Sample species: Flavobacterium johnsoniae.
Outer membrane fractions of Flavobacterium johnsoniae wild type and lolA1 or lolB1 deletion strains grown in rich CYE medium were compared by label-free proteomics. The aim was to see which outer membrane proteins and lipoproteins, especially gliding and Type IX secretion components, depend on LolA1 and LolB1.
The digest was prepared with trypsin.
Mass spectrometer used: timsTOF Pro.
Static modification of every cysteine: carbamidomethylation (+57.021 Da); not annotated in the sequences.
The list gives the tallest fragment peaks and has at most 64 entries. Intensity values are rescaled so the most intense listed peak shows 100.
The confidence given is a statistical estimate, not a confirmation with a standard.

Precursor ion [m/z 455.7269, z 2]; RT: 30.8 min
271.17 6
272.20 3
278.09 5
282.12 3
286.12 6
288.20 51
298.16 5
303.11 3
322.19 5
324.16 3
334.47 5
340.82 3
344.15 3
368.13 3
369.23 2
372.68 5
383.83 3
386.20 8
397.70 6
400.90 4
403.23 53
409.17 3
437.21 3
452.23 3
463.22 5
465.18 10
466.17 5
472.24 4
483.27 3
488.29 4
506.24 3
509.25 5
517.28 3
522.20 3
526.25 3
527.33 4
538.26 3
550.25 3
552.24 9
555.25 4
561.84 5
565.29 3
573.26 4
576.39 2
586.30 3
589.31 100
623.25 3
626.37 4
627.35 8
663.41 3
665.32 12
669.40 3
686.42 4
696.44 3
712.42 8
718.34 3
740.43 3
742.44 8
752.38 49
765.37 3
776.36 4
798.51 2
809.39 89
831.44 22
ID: TGYWDIR
Est. probability: 99%
Modifications: none; Monoisotopic mass: 909.4345 Da; Error: +5.2 ppm; Share of listed intensity explained: 61%; Bonds covered: 5 of 6; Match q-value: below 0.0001; Observed mass: 909.439 Da
Matched peaks: {"288.20": "y2", "403.23": "y3", "589.31": "y4", "752.38": "y5", "809.39": "y6", "623.25": "b5", "271.17": "y2-17", "386.20": "y3-17", "465.18": "internal YWD", "522.20": "internal GYWD"}